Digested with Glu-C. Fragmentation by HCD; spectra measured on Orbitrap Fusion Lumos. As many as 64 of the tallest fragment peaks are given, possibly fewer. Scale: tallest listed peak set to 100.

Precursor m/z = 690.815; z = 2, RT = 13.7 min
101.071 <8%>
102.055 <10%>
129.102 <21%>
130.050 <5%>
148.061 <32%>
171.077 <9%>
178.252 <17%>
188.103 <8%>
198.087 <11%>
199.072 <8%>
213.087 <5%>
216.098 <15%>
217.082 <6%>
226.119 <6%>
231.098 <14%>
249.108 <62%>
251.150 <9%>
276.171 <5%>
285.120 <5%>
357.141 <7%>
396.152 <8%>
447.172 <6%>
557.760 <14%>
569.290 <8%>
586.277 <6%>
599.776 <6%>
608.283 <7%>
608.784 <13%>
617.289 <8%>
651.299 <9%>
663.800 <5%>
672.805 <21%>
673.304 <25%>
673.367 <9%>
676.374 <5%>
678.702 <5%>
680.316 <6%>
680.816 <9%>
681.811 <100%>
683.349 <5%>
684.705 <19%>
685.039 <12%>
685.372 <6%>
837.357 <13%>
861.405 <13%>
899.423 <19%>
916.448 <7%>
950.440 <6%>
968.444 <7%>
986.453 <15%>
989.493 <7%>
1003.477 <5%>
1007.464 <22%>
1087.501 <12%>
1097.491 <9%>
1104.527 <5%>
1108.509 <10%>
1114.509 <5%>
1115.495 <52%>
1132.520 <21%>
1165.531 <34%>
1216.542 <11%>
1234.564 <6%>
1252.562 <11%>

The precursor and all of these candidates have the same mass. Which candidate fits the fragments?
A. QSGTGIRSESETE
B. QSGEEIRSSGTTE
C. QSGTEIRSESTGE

The answer is A. The matched b and y ions number 13 for A, 8 for B and 7 for C.

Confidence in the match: confident
Fragment ions: 148.061 [y(1) +E], 249.108 [y(2) +T], 837.357 [y(7)], 950.440 [y(8) +I], 1007.464 [y(9) +G], 1108.509 [y(10) +T], 1165.531 [y(11) +G], 1252.562 [y(12) +S], 216.098 [b(2) +QS], 916.448 [b(9)], 1003.477 [b(10) +S], 1132.520 [b(11) +E], 617.289 [b(12)++ +T], 130.050 [y(1)-H2O], 231.098 [y(2)-H2O], 447.172 [y(4)-H2O], 1234.564 [y(12)-H2O], 198.087 [b(2)-H2O], 199.072 [b(2)-NH3], 357.141 [b(4)-NH3], 683.349 [b(7)-NH3], 899.423 [b(9)-NH3], 986.453 [b(10)-NH3], 1114.509 [b(11)-H2O], 1115.495 [b(11)-NH3], 557.760 [b(11)-H2O++], 1216.542 [b(12)-NH3], 608.283 [b(12)-H2O++], 101.071 [a(1)], 188.103 [a(2)], 1104.527 [a(11)], 681.811 [prec-H2O++], 217.082 [internal SE], 102.055 [immonium E]